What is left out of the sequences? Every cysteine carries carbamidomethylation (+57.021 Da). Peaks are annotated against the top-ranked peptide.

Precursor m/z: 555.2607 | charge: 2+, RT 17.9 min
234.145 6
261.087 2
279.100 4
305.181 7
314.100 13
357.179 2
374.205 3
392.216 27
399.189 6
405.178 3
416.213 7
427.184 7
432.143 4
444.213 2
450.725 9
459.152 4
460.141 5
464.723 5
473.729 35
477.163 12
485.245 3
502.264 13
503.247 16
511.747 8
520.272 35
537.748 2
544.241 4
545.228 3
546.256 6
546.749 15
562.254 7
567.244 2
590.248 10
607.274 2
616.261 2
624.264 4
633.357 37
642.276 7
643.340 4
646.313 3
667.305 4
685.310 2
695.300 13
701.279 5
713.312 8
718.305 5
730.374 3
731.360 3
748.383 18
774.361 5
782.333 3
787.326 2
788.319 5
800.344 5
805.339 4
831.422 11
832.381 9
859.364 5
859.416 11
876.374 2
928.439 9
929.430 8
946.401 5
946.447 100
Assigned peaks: {"234.15": "y2 +SK", "520.27": "y5 +ASQ", "633.36": "y6 +L", "730.37": "y7 +N[Ammonia-loss]", "831.42": "y8 +T", "416.21": "y8^2+", "946.45": "y9 +D", "473.73": "y9^2+", "279.10": "b2 +YD", "477.16": "b4 +TN[Ammonia-loss]", "590.25": "b5 +L", "876.37": "b8 +ASQ", "502.26": "y5-18", "503.25": "y5-17", "357.18": "y7-17^2+", "928.44": "y9-18", "929.43": "y9-17", "464.72": "y9-18^2+", "261.09": "b2-18", "459.15": "b4-18", "460.14": "b4-17", "562.25": "a5", "546.26": "precursor-18^2+", "546.75": "precursor-17^2+", "314.10": "int DTN[Ammonia-loss]", "427.18": "int DTN[Ammonia-loss]L"}
Candidates:
- YDTN[Ammonia-loss]LASQSK (prob. 75%)
Observed mass: 1108.507 Da

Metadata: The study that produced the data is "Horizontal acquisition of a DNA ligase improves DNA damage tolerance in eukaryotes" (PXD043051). Origin (species): Adineta vaga. Recorded for this sample: material: whole animal soluble protein extract. Digestion was done with trypsin. Instrument for these spectra: timsTOF Pro.